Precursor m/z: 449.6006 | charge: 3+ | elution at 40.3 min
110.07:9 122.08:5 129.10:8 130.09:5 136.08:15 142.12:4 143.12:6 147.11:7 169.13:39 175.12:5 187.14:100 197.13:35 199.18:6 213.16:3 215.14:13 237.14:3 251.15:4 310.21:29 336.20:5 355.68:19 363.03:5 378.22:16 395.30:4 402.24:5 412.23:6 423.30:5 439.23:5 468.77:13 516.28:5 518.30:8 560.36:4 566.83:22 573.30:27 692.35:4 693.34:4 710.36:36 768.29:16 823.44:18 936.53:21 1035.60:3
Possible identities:
* TLPVLIHGNGPTK (very strong, 99%)
Modified residues: none
Formula: C61H103N17O17
Monoisotopic mass: 1345.7718 Da
Source protein: Procollagen-lysine,2-oxoglutarate 5-dioxygenase 1 (PLOD1, Q02809)
Protein positions: 235-247
Measured neutral mass: 1345.780 Da
Peak assignments: 187.14 -> a2, 710.36 -> y7, 197.13 -> b2-H2O, 310.21 -> internal-LPV, 573.30 -> y6, 566.83 -> y11^2, 936.53 -> y9, 355.68 -> y7^2, 823.44 -> y8, 378.22 -> y11^3, 215.14 -> b2, 468.77 -> y9^2, 110.07 -> H immonium, 518.30 -> y10^2, 129.10 -> y1-H2O, 147.11 -> y1, 412.23 -> y8^2, 130.09 -> y1-NH3, 402.24 -> y4, 516.28 -> y5, 423.30 -> internal-LPVL, 251.15 -> internal-IH, 692.35 -> y7-H2O, 560.36 -> internal-PVLIH, 1035.60 -> y10, 213.16 -> internal-VL

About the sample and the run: organism=Homo sapiens. Fragmentation type: HCD.